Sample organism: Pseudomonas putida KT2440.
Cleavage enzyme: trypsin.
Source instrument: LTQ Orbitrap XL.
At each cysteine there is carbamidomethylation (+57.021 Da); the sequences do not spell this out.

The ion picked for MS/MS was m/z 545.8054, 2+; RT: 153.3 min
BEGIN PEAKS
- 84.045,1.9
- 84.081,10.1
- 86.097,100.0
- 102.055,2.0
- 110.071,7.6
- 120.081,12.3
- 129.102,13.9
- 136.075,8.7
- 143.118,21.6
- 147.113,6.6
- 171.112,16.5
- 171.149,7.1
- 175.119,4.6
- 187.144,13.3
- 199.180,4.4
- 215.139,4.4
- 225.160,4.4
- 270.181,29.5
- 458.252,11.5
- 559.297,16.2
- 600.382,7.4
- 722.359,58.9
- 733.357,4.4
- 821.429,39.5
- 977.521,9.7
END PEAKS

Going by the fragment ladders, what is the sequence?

Precursor record: m/z 545.8054 | charge 2+ | neutral mass 1089.596 Da.

From a start of water plus a proton (19.018), the y ions read from the C-terminal end:
y1 175.119: +156.101 = R
y3 458.252: +283.133 = perhaps P + W (order unknown)
y4 559.297: +101.045 = T
y5 722.359: +163.062 = Y
y6 821.429: +99.070 = V
y(n) 977.521: +156.092 = perhaps R, or G + V (order unknown)
Taking the last y ion from MH+ leaves 113.08 = L/I

b series | from N-terminus | start H+ (1.007):
b2 171.112: +170.105 = perhaps A + V, or G + L/I (order unknown)
b3 270.181: +99.069 = V

b 171.112 plus y 977.521 differs from the neutral mass plus two protons by 57.02 = G

So far the sequence reads LGVVYT{283.133}R, with masses in place of the unread parts. L = Leu or Ile.

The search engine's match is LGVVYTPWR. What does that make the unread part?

Gap 283.133 -> PW (283.132)
Calculated mass 1089.597 Da; observed 1089.596 Da.

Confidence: 0.99
Matched peaks:
mz,ion
86.097,imm(L/I)
136.075,imm(Y)
143.118,a2
171.112,b2
175.119,y1
270.181,b3
458.252,y3
559.297,y4
722.359,y5
821.429,y6
977.521,y8